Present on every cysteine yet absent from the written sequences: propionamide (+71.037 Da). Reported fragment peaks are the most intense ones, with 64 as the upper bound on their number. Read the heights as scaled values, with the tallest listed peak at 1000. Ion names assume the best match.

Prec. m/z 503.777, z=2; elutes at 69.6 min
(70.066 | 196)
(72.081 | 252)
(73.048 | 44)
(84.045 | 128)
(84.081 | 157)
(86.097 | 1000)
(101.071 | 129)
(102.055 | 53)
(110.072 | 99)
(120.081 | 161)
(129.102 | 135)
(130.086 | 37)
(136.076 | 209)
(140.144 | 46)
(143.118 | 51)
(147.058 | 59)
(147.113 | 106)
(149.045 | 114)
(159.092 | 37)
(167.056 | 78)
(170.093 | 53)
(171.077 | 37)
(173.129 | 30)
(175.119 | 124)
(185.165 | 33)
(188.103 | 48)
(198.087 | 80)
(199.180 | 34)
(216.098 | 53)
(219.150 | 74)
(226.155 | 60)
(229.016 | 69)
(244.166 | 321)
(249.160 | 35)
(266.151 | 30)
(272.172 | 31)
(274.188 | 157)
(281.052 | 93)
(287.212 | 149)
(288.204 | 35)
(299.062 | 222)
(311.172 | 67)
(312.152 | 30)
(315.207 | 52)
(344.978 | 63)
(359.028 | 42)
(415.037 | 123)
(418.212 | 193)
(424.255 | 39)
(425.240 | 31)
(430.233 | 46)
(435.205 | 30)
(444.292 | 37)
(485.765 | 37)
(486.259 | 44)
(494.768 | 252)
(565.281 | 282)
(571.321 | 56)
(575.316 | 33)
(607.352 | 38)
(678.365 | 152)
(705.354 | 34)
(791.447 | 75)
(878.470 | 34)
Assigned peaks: 147.113 = y1 +K, 244.166 = y2 +P, 418.212 = y3 +C, 565.281 = y4 +F, 678.365 = y5 +L, 791.447 = y6 +L, 216.098 = b2 +QS, 129.102 = y1-H2O, 130.086 = y1-NH3, 226.155 = y2-H2O, 198.087 = b2-H2O, 311.172 = b3-H2O, 312.152 = b3-NH3, 424.255 = b4-H2O, 425.240 = b4-NH3, 571.321 = b5-H2O, 101.071 = a1, 188.103 = a2, 494.768 = p-H2O²⁺, 435.205 = int. LFC, 70.066 = imm(P), 84.045 = imm(Q-NH3), 84.081 = imm(K-NH3), 86.097 = imm(L/I), 120.081 = imm(F)
Candidate: QSLLFCPK, very high
Modified residues: only the fixed ones
Elemental formula: C46H75N11O12S
Intensity explained: 57%
Bond coverage: 6 of 7
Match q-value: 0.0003
Protein's organism: Homo sapiens
Measured neutral mass: 1005.539 Da
Order not shown by the fragments: Q1-S2

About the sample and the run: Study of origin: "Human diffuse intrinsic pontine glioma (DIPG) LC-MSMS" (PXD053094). The specimen is from Homo sapiens. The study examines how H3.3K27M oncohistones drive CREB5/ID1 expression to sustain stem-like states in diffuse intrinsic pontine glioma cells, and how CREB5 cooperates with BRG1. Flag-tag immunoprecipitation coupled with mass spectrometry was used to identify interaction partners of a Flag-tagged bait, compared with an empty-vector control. Whole-cell lysates of DIPG cells immunoprecipitated with anti-Flag affinity gel, eluates run on SDS-PAGE, Coomassie-stained bands excised, in-gel digested and analysed by LC-MS/MS on a Q Exactive HF; database search against human UniProt at 1% FDR. The protease here was trypsin. Acquired on Q Exactive HF with HCD.